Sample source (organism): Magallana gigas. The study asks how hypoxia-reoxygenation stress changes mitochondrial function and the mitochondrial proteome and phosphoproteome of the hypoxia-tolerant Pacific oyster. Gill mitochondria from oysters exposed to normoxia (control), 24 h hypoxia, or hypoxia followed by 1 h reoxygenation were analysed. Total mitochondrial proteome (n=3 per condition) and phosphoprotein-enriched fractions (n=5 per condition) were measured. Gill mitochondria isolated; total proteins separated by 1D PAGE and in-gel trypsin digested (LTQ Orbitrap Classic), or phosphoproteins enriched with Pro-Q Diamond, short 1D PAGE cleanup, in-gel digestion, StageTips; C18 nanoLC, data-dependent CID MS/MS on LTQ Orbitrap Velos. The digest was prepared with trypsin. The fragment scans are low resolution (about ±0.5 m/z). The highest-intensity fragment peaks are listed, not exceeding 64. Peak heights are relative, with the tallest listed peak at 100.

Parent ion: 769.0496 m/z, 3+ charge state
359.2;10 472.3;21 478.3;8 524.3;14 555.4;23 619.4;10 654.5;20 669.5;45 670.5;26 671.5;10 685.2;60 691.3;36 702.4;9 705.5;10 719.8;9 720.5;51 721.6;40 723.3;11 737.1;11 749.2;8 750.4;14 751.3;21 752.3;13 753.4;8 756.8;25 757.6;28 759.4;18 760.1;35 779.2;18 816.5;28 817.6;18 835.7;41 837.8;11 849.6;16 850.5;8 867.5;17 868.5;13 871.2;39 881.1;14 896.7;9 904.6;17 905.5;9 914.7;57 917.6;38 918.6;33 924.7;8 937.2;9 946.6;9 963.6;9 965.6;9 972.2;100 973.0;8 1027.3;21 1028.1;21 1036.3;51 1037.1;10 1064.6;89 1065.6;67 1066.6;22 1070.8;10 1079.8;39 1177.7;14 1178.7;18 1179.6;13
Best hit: FSQDSAIDGEHGDLIPYLLSK
How sure: 0.99
PTMs: none; Matched intensity: 35%; Bonds covered: 10 of 20; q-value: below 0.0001; Order not fixed by the main ion series: D8-D13, P16-K21
Labelled peaks:
478.3	b4
691.3	y19 3+
702.4	y6-H2O
720.5	y6
737.1	b14 2+
749.2	b7
779.2	y14 2+
816.5	y7-NH3
817.6	y7-NH3 isotope
835.7	y15 2+
871.2	y16 2+
914.7	y17 2+
946.6	y8
972.2	y18 2+
1036.3	y19 2+
1079.8	y20 2+